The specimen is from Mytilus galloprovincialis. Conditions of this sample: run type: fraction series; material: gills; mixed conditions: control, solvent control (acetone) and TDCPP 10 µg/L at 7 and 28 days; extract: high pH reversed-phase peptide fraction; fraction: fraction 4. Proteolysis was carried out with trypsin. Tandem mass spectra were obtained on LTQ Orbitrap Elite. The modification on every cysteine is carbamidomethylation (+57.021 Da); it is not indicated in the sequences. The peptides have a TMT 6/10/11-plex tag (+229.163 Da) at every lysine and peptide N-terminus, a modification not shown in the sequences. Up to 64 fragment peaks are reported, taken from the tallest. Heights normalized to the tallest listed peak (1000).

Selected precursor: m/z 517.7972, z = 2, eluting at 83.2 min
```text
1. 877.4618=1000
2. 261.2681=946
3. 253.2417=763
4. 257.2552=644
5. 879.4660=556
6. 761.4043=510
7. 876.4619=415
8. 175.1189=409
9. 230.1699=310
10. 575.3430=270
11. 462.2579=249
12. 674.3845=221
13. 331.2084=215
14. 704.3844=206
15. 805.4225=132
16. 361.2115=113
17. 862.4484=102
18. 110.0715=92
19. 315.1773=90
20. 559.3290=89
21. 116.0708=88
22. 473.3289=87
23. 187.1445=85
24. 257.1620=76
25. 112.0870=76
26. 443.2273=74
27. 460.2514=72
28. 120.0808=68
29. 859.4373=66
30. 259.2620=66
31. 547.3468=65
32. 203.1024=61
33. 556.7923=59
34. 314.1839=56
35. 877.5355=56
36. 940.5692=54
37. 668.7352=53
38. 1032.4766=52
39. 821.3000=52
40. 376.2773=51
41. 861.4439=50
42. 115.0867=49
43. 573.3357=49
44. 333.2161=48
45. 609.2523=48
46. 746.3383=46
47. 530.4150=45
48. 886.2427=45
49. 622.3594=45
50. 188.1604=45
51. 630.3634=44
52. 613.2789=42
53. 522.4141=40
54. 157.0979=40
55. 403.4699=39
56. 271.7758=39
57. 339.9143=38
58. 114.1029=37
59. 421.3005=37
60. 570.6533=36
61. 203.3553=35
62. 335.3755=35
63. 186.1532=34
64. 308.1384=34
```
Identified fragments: y1 (175.1189), y3 (331.2084), y4 (460.2514), y5 (573.3357), y6 (674.3845), b1 (361.2115), b2 (462.2579), b3 (575.3430), b4 (704.3844), b5 (761.4043), y2-NH3 (257.1620), y3-NH3 (314.1839), y4-NH3 (443.2273), a1 (333.2161), a3 (547.3468), imm. R-NH3 (112.0870), tag ion (230.1699)
Matches:
1. MTIEGVR (0.99)
Mods: only the fixed ones; Molecular formula: C41[13C]4H80N11[15N]O13S; Calculated mass: 1033.5793 Da; Mass error: +0.5 ppm; Bonds covered: 6 of 6; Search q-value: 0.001; From protein: Metalloendopeptidase (MGAL_10B089820, A0A8B6E910); Precursor neutral mass: 1033.580 Da; Stretches of unproven order: none